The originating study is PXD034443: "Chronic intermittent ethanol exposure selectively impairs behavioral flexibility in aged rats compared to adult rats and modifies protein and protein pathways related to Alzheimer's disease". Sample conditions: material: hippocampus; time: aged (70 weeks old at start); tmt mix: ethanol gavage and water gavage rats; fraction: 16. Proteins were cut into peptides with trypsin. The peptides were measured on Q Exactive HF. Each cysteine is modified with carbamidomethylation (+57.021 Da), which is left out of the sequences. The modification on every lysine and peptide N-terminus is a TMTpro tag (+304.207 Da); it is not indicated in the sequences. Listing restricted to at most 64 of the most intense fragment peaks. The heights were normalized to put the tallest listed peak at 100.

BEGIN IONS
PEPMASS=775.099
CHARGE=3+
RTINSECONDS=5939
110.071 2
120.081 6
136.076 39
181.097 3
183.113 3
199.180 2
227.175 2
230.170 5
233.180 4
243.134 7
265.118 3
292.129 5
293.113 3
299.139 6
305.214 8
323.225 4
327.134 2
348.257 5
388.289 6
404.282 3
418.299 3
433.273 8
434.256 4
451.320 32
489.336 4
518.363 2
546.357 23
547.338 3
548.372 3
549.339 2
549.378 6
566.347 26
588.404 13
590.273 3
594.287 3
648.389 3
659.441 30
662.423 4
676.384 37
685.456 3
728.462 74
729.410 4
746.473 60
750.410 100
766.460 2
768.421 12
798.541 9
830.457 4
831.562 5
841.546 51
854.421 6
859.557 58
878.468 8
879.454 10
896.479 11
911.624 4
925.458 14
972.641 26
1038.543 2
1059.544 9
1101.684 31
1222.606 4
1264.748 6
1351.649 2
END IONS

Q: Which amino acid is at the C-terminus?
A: It is lysine (K).

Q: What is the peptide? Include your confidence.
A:
* GALLSLIEYYQW[+15.9949]DK 0.90

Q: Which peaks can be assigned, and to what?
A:
451.320 → y1
566.347 → y2
768.421 → y3
896.479 → y4
1059.544 → y5
1222.606 → y6
1351.649 → y7
433.273 → b2
546.357 → b3
659.441 → b4
746.473 → b5
859.557 → b6
972.641 → b7
1101.684 → b8
1264.748 → b9
750.410 → y3-H2O
878.468 → y4-H2O
879.454 → y4-NH3
728.462 → b5-H2O
841.546 → b6-H2O
518.363 → a3
831.562 → a6
199.180 → int. LL-CO
227.175 → int. LL
243.134 → int. IE
265.118 → int. EY-CO
292.129 → int. YQ
293.113 → int. EY
299.139 → int. YY-CO
327.134 → int. YY
136.076 → Imm-Y
305.214 → whole tag

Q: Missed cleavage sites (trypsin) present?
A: It has none.

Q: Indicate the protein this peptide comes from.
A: Glutamate receptor 2 (Gria2, P19491), residues 134 to 147.